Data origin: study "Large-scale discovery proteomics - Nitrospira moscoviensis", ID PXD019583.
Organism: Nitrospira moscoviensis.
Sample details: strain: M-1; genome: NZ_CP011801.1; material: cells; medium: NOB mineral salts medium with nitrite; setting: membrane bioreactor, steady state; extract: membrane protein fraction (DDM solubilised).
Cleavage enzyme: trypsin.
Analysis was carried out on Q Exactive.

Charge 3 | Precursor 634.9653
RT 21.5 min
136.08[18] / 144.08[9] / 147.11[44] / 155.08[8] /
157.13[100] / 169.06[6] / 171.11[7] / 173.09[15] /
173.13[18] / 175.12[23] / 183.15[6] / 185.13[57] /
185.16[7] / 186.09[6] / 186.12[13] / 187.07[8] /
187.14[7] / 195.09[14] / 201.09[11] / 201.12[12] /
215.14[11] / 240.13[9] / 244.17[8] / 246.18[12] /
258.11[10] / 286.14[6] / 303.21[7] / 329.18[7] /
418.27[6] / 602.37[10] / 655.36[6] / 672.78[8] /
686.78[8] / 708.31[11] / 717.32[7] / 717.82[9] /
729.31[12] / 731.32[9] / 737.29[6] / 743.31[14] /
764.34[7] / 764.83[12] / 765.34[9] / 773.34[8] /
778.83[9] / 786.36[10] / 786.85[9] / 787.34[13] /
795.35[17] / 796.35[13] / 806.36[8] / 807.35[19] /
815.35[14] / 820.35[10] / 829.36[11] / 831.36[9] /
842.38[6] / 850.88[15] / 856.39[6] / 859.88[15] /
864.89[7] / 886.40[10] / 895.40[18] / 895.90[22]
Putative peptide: LAEGVFASSSGGPGTEATVK, carrying a calcium ion in place of two protons (+37.947 Da) at an undetermined site
ID confidence: 40%
Other contenders: none of these, probability 60%
Precursor neutral mass: 1901.874 Da
Assignments:
136.08[18] [unknown] / 144.08[9] [unknown] / 147.11[44] [y1] / 155.08[8] [int. GP] /
157.13[100] [a2] / 169.06[6] [int. EG-H2O] / 171.11[7] [unknown] / 173.09[15] [int. AT] /
173.13[18] [unknown] / 175.12[23] [unknown] / 183.15[6] [unknown] / 185.13[57] [b2] /
185.16[7] [unknown] / 186.09[6] [unknown] / 186.12[13] [unknown] / 187.07[8] [int. EG] /
187.14[7] [unknown] / 195.09[14] [unknown] / 201.09[11] [int. AE] / 201.12[12] [y4-NH3^2+] /
215.14[11] [unknown] / 240.13[9] [unknown] / 244.17[8] [unknown] / 246.18[12] [y2] /
258.11[10] [int. AEG] / 286.14[6] [int. EGV] / 303.21[7] [unknown] / 329.18[7] [unknown] /
418.27[6] [y4] / 602.37[10] [unknown] / 655.36[6] [unknown] / 672.78[8] [unknown] /
686.78[8] [unknown] / 708.31[11] [y15-H2O^2+] / 717.32[7] [y15^2+] / 717.82[9] [y15^2+ isotope] /
729.31[12] [unknown] / 731.32[9] [unknown] / 737.29[6] [unknown] / 743.31[14] [unknown] /
764.34[7] [unknown] / 764.83[12] [unknown] / 765.34[9] [unknown] / 773.34[8] [unknown] /
778.83[9] [unknown] / 786.36[10] [y17-H2O^2+] / 786.85[9] [y17-NH3^2+] / 787.34[13] [unknown] /
795.35[17] [y17^2+] / 796.35[13] [unknown] / 806.36[8] [unknown] / 807.35[19] [unknown] /
815.35[14] [unknown] / 820.35[10] [unknown] / 829.36[11] [unknown] / 831.36[9] [unknown] /
842.38[6] [unknown] / 850.88[15] [y18-H2O^2+] / 856.39[6] [unknown] / 859.88[15] [y18^2+] /
864.89[7] [unknown] / 886.40[10] [y19-H2O^2+] / 895.40[18] [y19^2+] / 895.90[22] [y19^2+ isotope]